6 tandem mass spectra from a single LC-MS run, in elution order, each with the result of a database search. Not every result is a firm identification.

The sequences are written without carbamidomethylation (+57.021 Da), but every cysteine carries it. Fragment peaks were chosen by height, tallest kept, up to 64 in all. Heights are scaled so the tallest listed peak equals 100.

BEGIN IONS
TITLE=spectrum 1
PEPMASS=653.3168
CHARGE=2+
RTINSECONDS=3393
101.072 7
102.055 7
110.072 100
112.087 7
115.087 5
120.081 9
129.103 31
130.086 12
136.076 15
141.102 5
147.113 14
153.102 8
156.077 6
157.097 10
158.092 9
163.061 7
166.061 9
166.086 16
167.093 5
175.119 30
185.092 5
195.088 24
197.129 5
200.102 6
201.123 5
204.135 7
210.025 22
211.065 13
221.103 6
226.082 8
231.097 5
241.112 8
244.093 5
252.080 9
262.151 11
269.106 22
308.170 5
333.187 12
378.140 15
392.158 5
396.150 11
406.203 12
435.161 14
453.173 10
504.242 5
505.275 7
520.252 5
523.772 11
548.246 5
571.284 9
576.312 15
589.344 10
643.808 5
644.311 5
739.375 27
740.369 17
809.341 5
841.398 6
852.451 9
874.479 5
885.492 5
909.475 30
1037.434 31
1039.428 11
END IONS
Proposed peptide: EEHGIYAVSSGR with an M+1 precursor [99%]
Theoretical neutral mass: 1303.6157 Da
Cleavages seen: 8 of 11
Source protein: Aminotransferase (L490_2057, A0ABR4R9V7)
Position in protein: 366-377
Neutral mass: 1304.619 Da (M+1 peak)
What each peak is: immonium H (110.072); y1 (175.119); y9 (909.475); y7 (739.375); HG internal (195.088); immonium Y (136.076); y6 (576.312); b3-H2O (378.140); b4-H2O (435.161); y4 (406.203); y10(2+) (523.772); b3 (396.150); b4 (453.173); y8 (852.451); y1-NH3 (158.092); immonium R-NH3 (112.087); a1 (102.055); y5 (505.275); p-NH3(2+) (644.311); HG-CO internal (167.093); b5-H2O (548.246); a2 (231.097); p-H2O(2+) (643.808); HGI internal (308.170)

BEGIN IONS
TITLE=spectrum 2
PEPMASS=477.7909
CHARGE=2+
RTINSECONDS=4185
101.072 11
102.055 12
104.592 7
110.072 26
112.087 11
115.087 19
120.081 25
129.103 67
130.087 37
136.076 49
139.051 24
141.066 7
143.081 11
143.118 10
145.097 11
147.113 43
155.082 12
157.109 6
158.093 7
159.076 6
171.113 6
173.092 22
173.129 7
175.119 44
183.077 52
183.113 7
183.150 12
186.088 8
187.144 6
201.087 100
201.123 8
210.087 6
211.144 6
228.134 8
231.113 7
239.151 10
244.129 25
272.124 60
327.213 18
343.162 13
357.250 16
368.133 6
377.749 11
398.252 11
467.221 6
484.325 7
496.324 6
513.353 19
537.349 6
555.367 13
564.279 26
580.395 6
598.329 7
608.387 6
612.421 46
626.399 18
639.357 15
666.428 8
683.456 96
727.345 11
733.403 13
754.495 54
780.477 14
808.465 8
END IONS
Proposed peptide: (fo)-TAAAVRPIK [90%]
Theoretical neutral mass: 953.5658 Da
Error: +1.5 ppm
Cleavages seen: 6 of 8
Source protein: DNA-binding protein HU (hup, A0ABR4R8P5)
Position in protein: 41-49
Neutral mass: 953.567 Da
What each peak is: b2 (201.087); y6 (683.456); y1-H2O (129.103); b3 (272.124); y7 (754.495); b2-H2O (183.077); y5 (612.421); y1 (147.113); y1-NH3 (130.087); a3 (244.129); a2 (173.092); AA-CO internal (115.087); y4 (513.353); AVR internal (327.213); y3 (357.250); a8 (780.477); b4 (343.162); PI-CO internal (183.150); a1 (102.055); y7(2+) (377.749); immonium R-NH3 (112.087); AA internal (143.081); AAVR internal (398.252); AV-CO internal (143.118); b8 (808.465); y6-NH3 (666.428); b6 (598.329); AV internal (171.113); y4-NH3 (496.324); PI internal (211.144)

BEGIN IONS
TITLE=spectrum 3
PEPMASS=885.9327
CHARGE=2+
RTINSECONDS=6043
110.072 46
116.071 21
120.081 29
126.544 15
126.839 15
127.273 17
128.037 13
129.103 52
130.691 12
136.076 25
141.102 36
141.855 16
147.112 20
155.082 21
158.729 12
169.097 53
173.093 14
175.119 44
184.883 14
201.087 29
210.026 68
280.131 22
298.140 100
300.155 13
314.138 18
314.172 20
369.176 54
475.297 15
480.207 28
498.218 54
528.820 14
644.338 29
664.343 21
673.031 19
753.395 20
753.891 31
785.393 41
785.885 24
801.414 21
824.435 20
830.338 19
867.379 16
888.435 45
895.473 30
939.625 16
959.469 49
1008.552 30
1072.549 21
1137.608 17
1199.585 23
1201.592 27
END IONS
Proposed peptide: EAPAEAEIASHQLM(ox)TR with an M+1 precursor [99%]
Theoretical neutral mass: 1768.8414 Da
Cleavages seen: 10 of 15
Source protein: Proline--tRNA ligase (proS, Q7WFN9)
Position in protein: 13-28
Neutral mass: 1769.851 Da (M+1 peak)
What each peak is: b3 (298.140); b4 (369.176); b5 (498.218); AP internal (169.097); y8 (959.469); immonium H (110.072); y7 (888.435); y1 (175.119); y14(2+) (785.393); AP-CO internal (141.102); y8-CH4SO (895.473); y9-CH4SO (1008.552); b2 (201.087); b5-H2O (480.207); y10 (1201.592); b3-H2O (280.131); y5 (664.343); y9 (1072.549); AEI internal (314.172); y7-CH4SO (824.435); a2 (173.093)

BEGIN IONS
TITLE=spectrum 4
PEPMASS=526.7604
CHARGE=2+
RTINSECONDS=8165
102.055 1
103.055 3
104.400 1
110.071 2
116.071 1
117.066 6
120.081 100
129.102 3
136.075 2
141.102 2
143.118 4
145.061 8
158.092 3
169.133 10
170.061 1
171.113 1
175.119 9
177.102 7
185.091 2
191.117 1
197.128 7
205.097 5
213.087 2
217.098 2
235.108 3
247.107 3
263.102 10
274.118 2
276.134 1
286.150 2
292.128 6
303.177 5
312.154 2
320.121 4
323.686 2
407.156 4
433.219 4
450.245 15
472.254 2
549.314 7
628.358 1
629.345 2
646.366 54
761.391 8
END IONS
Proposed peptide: SGFDPVFGAR [99%]
Theoretical neutral mass: 1051.5087 Da
Error: -2.3 ppm
Cleavages seen: 7 of 9
Source protein: Chaperone protein ClpB (clpB, Q7WHB6)
Position in protein: 811-820
Neutral mass: 1051.506 Da
What each peak is: immonium F (120.081); y6 (646.366); y4 (450.245); FD internal (263.102); PV-CO internal (169.133); y1 (175.119); y7 (761.391); b2 (145.061); y5 (549.314); PV internal (197.128); GF-CO internal (177.102); a2 (117.066); b3 (292.128); y3 (303.177); GF internal (205.097); y4-NH3 (433.219); b4 (407.156); GFD internal (320.121); y1-NH3 (158.092); FD-CO internal (235.108); b3-H2O (274.118); y3-NH3 (286.150); y6-NH3 (629.345); DP-CO internal (185.091); y6(2+) (323.686); DP internal (213.087); DPV internal (312.154); PVFGA internal (472.254); FGA internal (276.134)

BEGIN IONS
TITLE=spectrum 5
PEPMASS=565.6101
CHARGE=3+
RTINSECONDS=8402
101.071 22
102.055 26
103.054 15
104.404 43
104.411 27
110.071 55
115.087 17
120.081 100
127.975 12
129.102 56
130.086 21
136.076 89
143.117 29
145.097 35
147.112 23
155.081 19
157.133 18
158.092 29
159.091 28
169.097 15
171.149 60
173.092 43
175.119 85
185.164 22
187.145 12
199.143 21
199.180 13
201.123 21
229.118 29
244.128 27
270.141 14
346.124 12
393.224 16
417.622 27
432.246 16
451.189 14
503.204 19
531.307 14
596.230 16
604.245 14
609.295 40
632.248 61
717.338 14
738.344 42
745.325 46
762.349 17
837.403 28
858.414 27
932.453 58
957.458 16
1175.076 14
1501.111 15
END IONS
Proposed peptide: RGCD(me)ELLVESEFAR [60%]; or R(me)GCDELLVESEFAR [20%]
Source protein: Tyrosine--tRNA ligase (tyrS, Q7WFD0)
Position in protein: 21-34
Neutral mass: 1693.808 Da
What each peak is for the first candidate: immonium F (120.081); y1 (175.119); b5 (632.248); b6 (745.325); y6 (738.344); y5 (609.295); y1-NH3 (158.092); y7 (837.403); b7 (858.414); immonium E (102.055); b4 (503.204); y3 (393.224); a6 (717.338); ESE internal (346.124)

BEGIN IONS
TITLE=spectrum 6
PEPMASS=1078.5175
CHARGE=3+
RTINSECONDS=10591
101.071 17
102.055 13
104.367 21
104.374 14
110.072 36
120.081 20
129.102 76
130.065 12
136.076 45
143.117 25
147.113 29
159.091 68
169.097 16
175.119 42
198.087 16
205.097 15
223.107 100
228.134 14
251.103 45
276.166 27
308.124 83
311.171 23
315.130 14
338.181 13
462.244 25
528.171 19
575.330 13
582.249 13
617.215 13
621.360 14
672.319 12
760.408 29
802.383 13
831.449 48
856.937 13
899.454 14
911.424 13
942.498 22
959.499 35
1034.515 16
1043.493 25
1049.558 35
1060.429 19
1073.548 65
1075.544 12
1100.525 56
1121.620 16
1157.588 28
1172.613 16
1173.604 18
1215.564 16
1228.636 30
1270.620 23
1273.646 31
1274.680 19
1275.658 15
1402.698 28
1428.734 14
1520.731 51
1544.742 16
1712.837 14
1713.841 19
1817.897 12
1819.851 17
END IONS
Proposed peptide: EDWDAEKGEQVKGDELETVNQANALWTR with an M+2 precursor [90%]
Theoretical neutral mass: 3230.5116 Da
Cleavages seen: 13 of 27
Source protein: Chaperone protein HtpG (htpG, Q7WQ31)
Position in protein: 219-246
Neutral mass: 3232.531 Da (M+2 peak)
What each peak is: immonium W (159.091); y9 (1073.548); y7 (831.449); y1 (175.119); y8 (959.499); y11 (1273.646); y6 (760.408); y12 (1402.698); y2 (276.166); y3 (462.244); b4-H2O (528.171); b9 (1060.429); immonium Q (101.071); y10 (1172.613); GEQ internal (315.130); y4 (575.330); b5 (617.215); a1 (102.055)

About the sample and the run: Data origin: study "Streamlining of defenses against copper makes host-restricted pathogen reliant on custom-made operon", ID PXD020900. Sample from Bordetella bronchiseptica. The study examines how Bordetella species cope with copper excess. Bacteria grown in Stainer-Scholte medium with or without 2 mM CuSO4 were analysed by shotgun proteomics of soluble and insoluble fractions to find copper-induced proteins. Sample conditions: material: cells; medium: Stainer-Scholte medium. The protein sample was treated with trypsin for digestion. Data were collected on Q Exactive.